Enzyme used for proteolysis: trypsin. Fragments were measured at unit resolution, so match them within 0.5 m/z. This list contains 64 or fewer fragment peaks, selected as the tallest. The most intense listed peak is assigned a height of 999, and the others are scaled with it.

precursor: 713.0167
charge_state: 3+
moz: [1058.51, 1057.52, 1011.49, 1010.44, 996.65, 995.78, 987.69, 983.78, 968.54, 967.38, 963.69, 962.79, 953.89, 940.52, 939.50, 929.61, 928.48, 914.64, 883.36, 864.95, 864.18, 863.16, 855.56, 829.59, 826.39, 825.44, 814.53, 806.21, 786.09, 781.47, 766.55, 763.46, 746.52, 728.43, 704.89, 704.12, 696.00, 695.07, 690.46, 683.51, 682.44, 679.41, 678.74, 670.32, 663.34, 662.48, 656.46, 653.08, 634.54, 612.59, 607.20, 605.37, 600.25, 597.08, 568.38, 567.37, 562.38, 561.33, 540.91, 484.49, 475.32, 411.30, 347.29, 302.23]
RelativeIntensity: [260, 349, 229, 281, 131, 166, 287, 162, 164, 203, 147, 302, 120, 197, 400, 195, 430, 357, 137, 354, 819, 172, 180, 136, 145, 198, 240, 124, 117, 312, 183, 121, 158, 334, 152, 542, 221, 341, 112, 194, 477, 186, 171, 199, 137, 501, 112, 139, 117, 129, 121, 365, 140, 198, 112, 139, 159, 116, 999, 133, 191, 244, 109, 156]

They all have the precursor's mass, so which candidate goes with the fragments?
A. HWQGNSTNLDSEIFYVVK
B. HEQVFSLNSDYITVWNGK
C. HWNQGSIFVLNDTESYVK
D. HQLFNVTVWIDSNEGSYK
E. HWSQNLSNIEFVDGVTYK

E, sequence HWSQNLSNIEFVDGVTYK. The counts of b and y ions that match are 3 for A, 6 for B, 3 for C, 5 for D and 19 for E.

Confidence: firm, 99%
Peak identities:
567.37 y5
682.44 y6
781.47 y7
928.48 y8
1057.52 y9
766.55 b6
967.38 b8
484.49 b8^2
540.91 b9^2
605.37 b10^2
728.43 b12^2
786.09 b13^2
814.53 b14^2
914.64 b16^2
763.46 y7-18
411.30 y3 or b3
864.18 y15^2 or b15^2
683.51 y6+i
929.61 y8+i
1058.51 y9+i